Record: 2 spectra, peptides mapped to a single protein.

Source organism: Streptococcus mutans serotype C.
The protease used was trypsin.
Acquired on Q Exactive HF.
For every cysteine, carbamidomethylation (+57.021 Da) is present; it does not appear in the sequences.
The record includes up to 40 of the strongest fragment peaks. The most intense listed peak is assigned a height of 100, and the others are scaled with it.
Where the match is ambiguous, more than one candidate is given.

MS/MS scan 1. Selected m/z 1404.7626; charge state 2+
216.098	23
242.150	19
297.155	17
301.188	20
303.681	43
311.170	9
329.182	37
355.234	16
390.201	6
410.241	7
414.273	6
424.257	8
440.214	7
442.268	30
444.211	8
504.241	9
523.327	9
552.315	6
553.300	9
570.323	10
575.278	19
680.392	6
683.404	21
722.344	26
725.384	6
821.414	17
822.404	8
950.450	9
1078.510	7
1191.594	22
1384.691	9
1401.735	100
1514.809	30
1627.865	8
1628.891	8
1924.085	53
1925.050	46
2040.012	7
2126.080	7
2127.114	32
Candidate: SAGLIQISDPAQLLPIIQEVFANNEK, 0.99
Fragment matches: 216.10 b3, 242.15 internal IQ, 297.16 internal PAQ, 301.19 a4, 311.17 b4-H2O, 329.18 b4, 355.23 internal LIQ, 390.20 y3, 410.24 internal PAQL, 414.27 a5, 424.26 b5-H2O, 442.27 b5, 444.21 internal QISD, 504.24 y4, 523.33 internal PAQLL, 552.32 b6-H2O, 553.30 b6-NH3, 570.32 b6, 575.28 y5, 683.40 b7, 722.34 y6, 821.41 y7, 950.45 y8, 1078.51 y9, 1191.59 y10, 1384.69 y12-NH3, 1401.74 y12, 1514.81 y13, 1924.09 y17, 2126.08 y19

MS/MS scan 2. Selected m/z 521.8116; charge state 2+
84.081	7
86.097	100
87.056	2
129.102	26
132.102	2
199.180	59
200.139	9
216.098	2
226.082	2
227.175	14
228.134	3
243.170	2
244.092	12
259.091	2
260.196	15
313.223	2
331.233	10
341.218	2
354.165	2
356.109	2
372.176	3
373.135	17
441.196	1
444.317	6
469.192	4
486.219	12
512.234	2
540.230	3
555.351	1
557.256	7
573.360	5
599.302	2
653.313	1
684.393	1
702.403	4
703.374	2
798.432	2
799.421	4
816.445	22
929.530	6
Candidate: LLNEELAKL, 0.99
Fragment matches: 84.08 immonium K-NH3, 86.10 immonium L/I, 87.06 immonium N, 132.10 y1, 199.18 a2, 200.14 internal AK, 216.10 internal NE-CO, 226.08 internal NE-H2O, 227.18 b2, 228.13 internal LN, 243.17 y2-NH3, 244.09 internal NE, 259.09 internal EE, 260.20 y2, 313.22 a3, 331.23 y3, 341.22 b3, 354.17 internal EEL-H2O, 372.18 internal EEL, 373.14 internal NEE, 444.32 y4, 486.22 internal LNEE, 555.35 y5-H2O, 573.36 y5, 599.30 b5, 684.39 y6-H2O, 702.40 y6, 798.43 y7-H2O, 799.42 y7-NH3, 816.45 y7, 929.53 y8

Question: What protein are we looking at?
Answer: Aspartyl/glutamyl-tRNA(Asn/Gln) amidotransferase subunit B (gatB, Q8DSG6).

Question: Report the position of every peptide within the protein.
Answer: SAGLIQISDPAQLLPIIQEVFANNEK (408-433), LLNEELAKL (469-477).

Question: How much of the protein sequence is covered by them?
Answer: Together they cover 35 out of 479 residues (7%).